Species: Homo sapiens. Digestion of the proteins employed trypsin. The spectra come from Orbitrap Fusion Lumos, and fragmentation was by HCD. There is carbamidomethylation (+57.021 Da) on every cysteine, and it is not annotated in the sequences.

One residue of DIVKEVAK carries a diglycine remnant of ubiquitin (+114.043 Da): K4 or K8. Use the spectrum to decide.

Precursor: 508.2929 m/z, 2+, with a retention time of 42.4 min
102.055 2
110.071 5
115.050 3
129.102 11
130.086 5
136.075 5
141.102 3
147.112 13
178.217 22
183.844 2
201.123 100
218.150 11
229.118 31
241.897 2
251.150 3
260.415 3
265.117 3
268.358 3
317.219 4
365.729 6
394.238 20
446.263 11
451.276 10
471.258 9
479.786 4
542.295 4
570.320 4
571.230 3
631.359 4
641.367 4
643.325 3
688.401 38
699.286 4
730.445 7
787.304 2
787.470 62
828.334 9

The location is K4: DIVK(+114.04)EVAK. ion(s): y1 at 147.112, y2 at 218.150 and y4 at 446.263 | fits: K4 | does not fit: K8.

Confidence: very strong
Fragment annotation: imm E (102.055), y1-H2O (129.102), y1-NH3 (130.086), y1 (147.112), a2 (201.123), y2 (218.150), b2 (229.118), y3 (317.219), y6++ (394.238), y4 (446.263), int(VK(+114.04)E) (471.258), int(K(+114.04)EVA) (542.295), b4 (570.320), y5 (688.401), y6 (787.470)